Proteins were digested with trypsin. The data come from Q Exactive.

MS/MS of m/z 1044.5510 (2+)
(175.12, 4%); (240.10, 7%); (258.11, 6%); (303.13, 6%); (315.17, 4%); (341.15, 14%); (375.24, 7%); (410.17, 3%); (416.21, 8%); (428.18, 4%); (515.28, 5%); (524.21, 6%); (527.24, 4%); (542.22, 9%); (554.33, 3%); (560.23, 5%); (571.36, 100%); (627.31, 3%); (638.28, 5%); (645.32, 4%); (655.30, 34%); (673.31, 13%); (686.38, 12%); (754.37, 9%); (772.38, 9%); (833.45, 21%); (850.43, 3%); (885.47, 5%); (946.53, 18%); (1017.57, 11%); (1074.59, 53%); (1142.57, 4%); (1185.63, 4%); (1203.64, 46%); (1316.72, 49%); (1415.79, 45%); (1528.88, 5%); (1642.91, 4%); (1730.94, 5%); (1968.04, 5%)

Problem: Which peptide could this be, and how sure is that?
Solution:
* EQTSNIVIEGAIFDPVSIR, probability 99%

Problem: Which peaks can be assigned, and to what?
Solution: 175.12 [y1]; 240.10 [b2-H2O]; 258.11 [b2]; 303.13 [int. TSN]; 315.17 [int. SNI]; 341.15 [b3-H2O]; 375.24 [y3]; 416.21 [int. TSNI]; 428.18 [b4-H2O]; 542.22 [b5-H2O]; 554.33 [y5-NH3]; 560.23 [b5]; 571.36 [y5]; 645.32 [a6]; 655.30 [b6-H2O]; 673.31 [b6]; 686.38 [y6]; 754.37 [b7-H2O]; 772.38 [b7]; 833.45 [y7]; 885.47 [b8]; 946.53 [y8]; 1017.57 [y9]; 1074.59 [y10]; 1142.57 [b11]; 1185.63 [y11-H2O]; 1203.64 [y11]; 1316.72 [y12]; 1415.79 [y13]; 1528.88 [y14]; 1642.91 [y15]